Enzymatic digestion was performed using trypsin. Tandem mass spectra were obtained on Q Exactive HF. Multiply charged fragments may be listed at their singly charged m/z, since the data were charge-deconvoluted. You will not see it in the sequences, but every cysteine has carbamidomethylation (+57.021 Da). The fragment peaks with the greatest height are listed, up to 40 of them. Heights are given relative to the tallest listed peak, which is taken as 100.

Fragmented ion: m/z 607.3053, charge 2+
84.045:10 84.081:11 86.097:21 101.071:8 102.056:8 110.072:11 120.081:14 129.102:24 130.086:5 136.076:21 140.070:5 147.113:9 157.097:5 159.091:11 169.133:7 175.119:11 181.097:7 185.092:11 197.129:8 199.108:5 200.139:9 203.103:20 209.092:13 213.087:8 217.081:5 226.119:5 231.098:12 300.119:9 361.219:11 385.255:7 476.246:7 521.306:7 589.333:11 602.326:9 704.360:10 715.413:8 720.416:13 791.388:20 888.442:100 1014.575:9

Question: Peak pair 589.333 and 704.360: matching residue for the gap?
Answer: That is a gap of 115.027, so it matches aspartate (D) (residue mass 115.027).

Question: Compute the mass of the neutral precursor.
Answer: (m/z − 1.00728) × 2 = 1212.596 Da.

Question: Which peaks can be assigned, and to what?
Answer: 84.045 [immonium E-H2O] | 86.097 [immonium L/I] | 102.056 [a(1)] | 157.097 [int. PS-CO] | 169.133 [int. PV-CO] | 175.119 [y(1)] | 185.092 [int. PS] | 197.129 [int. PV] | 199.108 [a(2)] | 209.092 [b(2)-H2O] | 300.119 [int. PSD] | 361.219 [y(3)] | 476.246 [y(4)] | 589.333 [y(5)] | 704.360 [y(6)] | 791.388 [y(7)] | 888.442 [y(8)]

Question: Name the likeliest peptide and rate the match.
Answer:
#1 EPVPSDIDVSR, 0.99

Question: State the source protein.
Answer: C-1-tetrahydrofolate synthase, cytoplasmic (VDGE_01520, A0A444RVC0), residues 395 to 405 (other genes whose proteins hold it: 1).

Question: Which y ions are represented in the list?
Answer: y1, y3, y4, y5, y6, y7 and y8.